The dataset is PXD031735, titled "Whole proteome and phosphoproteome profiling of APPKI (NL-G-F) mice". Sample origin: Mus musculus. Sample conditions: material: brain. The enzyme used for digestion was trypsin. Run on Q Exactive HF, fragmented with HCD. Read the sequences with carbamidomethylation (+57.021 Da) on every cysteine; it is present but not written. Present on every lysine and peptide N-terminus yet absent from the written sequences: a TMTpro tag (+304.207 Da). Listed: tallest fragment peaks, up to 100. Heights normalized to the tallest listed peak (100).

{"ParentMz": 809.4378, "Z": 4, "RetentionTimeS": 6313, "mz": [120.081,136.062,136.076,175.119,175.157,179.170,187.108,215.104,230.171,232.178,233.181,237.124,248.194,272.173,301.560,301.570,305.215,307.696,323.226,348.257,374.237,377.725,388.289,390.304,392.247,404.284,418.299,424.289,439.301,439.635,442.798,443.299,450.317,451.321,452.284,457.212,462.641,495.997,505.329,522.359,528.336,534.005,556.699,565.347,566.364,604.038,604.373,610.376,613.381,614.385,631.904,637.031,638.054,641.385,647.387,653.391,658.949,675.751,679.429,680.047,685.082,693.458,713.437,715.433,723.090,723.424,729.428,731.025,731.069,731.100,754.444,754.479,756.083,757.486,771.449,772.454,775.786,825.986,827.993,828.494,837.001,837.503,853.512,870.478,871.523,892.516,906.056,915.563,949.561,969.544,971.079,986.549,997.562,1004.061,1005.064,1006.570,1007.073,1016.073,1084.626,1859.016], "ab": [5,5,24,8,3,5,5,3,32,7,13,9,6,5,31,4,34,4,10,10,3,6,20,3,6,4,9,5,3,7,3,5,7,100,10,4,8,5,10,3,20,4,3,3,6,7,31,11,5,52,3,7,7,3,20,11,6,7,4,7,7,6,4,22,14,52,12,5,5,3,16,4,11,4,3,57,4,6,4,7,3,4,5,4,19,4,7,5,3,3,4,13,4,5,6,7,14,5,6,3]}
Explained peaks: imm(F) 120.081 | imm(Y) 136.076 | whole tag 305.215 | y2++ 307.696 | y4-H2O++ 377.725 | a1 424.289 | b3+++ 439.635 | b2++ 442.798 | y1 451.321 | b1 452.284 | y2 614.385 | b3++ 658.949 | b4-H3PO4++ 693.458 | y3 715.433 | y4-H2O 754.444 | b5-H3PO4++ 757.486 | y4 772.454 | y5-H2O 853.512 | y5 871.523 | y6 986.549
Ranking:
  FKKS(+79.97)QS(+79.97)IDEIDVGTYK, probability 0.99
Precursor error: +2.7 ppm | Share of listed intensity explained: 38% | Bond coverage: 9 of 15 | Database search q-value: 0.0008 | From protein: Leucine-rich repeat-containing protein 7 (Lrrc7, Q80TE7) | Species: Mus musculus | Precursor neutral mass: 3233.722 Da | Residues whose order the peaks leave open: S4-I10